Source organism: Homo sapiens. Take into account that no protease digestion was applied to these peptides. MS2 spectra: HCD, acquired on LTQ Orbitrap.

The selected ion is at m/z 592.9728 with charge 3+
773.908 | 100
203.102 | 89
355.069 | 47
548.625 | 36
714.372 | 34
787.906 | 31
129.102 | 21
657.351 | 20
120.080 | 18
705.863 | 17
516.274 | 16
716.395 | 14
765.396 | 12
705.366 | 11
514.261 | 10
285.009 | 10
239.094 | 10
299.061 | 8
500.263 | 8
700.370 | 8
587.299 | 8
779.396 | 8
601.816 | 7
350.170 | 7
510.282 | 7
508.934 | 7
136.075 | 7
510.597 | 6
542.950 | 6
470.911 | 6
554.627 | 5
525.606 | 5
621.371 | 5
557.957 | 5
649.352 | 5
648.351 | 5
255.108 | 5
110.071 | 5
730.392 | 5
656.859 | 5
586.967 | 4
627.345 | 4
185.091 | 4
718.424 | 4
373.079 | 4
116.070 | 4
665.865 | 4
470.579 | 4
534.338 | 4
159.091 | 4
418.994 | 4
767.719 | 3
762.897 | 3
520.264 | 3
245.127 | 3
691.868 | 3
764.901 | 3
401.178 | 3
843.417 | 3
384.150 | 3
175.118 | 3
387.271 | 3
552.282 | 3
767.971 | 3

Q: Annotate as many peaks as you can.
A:
120.080 → imm. F
159.091 → imm. W
185.091 → y2-H2O
203.102 → y2
245.127 → FP internal
255.108 → b2-NH3
350.170 → y3
384.150 → b3-NH3
401.178 → b3
500.263 → b8^2+
514.261 → b4
554.627 → y13^3+
586.967 → parent-H2O^3+
587.299 → parent-NH3^3+
627.345 → b5
648.351 → b10-H2O^2+
657.351 → b10^2+
705.366 → b11-H2O^2+
705.863 → b11-NH3^2+
714.372 → b6
779.396 → b12-NH3^2+
787.906 → b12^2+
843.417 → b7

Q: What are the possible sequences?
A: {"DRELISERWKNFPS": 0.99}